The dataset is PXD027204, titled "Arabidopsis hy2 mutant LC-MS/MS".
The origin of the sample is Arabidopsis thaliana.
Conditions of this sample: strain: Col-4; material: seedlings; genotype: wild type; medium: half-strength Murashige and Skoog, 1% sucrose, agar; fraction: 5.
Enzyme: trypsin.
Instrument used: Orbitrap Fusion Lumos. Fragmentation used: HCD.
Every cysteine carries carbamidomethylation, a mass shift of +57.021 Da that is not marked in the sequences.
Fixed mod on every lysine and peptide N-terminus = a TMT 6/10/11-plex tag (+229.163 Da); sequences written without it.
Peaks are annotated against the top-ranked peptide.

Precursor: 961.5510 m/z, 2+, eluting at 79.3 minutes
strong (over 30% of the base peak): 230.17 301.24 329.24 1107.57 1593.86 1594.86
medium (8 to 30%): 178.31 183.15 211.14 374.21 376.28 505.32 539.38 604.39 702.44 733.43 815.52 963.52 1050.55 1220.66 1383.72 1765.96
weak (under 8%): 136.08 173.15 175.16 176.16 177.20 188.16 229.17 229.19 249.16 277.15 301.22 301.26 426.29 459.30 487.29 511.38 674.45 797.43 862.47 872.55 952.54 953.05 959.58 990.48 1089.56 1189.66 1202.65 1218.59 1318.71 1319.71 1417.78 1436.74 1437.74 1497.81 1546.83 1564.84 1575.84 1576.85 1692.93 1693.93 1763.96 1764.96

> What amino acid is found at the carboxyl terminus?
Lysine, i.e. K.

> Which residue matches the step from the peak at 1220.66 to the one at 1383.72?
The gap is 163.06, which matches tyrosine (Y), residue mass 163.06.

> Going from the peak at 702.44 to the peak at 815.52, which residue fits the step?
The difference is 113.08, which corresponds to leucine or isoleucine (L/I), residue mass 113.08.

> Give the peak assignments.
y1 (376.28); y2 (505.32); y3 (604.39); y4 (733.43); y5 (862.47); y6 (963.52); y7 (1050.55); y8 (1107.57); y9 (1220.66); y10 (1383.72); y12 (1593.86); y12++ (797.43); b1 (329.24); b2 (426.29); b3 (539.38); b4 (702.44); b5 (815.52); b6 (872.55); b7 (959.58); b9 (1189.66); b10 (1318.71); b11 (1417.78); b12 (1546.83); y8-H2O (1089.56); y9-H2O (1202.65); y12-H2O (1575.84); a1 (301.24); a3 (511.38); a4 (674.45); p-H2O++ (952.54); PL-CO internal (183.15); PL internal (211.14); LY-CO internal (249.16); LY internal (277.15); PLY internal (374.21); PLYI internal (487.29); imm. Y (136.08); cleaved tag (230.17); p-H2O++ isotope (953.05); b10 isotope (1319.71); y12-H2O isotope (1576.85); y12 isotope (1594.86)

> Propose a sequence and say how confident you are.
VPLYIGSTEEVEK
Confidence in the match: 99%

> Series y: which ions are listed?
y1, y2, y3, y4, y5, y6, y7, y8, y9, y10 and y12.

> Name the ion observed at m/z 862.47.
The peak at m/z 862.47 comes from y5, that is, the last 5 residues (EEVEK), charge 1+.

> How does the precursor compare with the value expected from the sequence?
Error in ppm: +3.1 (calculated m/z 961.5480).

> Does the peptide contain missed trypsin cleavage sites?
No missed cleavages.